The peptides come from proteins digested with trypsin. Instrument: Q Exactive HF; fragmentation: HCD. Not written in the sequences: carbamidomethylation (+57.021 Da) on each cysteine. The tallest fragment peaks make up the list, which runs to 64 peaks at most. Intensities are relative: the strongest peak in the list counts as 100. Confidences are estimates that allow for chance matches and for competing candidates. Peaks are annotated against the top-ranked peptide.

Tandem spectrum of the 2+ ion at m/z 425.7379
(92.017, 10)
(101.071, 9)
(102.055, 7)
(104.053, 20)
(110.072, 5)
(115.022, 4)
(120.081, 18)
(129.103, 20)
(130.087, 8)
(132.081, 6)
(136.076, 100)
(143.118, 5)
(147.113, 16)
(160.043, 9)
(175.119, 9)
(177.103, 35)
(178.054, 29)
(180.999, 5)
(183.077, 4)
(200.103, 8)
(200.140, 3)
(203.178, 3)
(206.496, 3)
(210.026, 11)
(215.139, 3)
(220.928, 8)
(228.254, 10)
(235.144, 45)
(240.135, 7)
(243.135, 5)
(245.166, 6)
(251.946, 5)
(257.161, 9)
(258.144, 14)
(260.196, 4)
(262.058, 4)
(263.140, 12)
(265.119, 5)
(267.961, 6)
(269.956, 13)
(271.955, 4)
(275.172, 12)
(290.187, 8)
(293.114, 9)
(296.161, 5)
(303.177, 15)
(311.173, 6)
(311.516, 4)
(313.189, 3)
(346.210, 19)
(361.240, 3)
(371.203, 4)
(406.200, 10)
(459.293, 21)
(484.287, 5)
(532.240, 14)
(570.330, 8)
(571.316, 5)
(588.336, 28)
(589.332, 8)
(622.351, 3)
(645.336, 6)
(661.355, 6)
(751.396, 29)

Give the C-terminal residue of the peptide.
K, that is, lysine.

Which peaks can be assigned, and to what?
imm(Y) 136.076
a2+ 235.144
y6+ 751.396
y5+ 588.336
y4+ 459.293
y1-H2O+ 129.103
y3+ 346.210
y1+ 147.113
y2-NH3+ 258.144
y2+ 275.172
b2+ 263.140
int YEL 406.200
imm(Q) 101.071
y2-H2O+ 257.161
int YE 293.114
y1-NH3+ 130.087
y5-H2O+ 570.330
int AQ 200.103
imm(E) 102.055
int YE-CO 265.119
int EL 243.135
int EL-CO 215.139
int LAQ 313.189

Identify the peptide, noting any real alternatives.
VYELAQK (prob. 99%)